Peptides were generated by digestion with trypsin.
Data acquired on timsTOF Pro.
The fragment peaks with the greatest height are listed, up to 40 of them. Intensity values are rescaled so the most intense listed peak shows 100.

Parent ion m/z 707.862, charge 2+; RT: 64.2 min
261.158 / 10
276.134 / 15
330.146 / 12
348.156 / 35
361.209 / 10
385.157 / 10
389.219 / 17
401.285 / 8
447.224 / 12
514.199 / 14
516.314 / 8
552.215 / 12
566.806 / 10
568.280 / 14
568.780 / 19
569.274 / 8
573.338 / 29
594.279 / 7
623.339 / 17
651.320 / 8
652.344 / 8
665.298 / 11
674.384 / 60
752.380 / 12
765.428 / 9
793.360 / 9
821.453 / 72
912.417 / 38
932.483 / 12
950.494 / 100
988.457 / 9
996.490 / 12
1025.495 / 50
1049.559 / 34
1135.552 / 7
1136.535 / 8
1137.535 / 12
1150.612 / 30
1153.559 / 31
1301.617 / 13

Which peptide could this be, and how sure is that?
YTTVEFTGDILR, almost certain

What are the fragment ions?
y3 at 401.29, y4 at 516.31, y5 at 573.34, y6 at 674.38, y7 at 821.45, y8 at 950.49, y9 at 1049.56, y10 at 1150.61, b5 at 594.28, y8-H2O at 932.48, y10-H2O++ at 566.81, b3-H2O at 348.16, b4-H2O at 447.22
Likely co-fragmented peptide: IFQLC(+57.02)EYVVDK (2+, m/z 707.36): b2 at 261.16, y3 at 361.21, b3 at 389.22, y5 at 623.34, y6 at 752.38, y7 at 912.42, y8 at 1025.50, y9 at 1153.56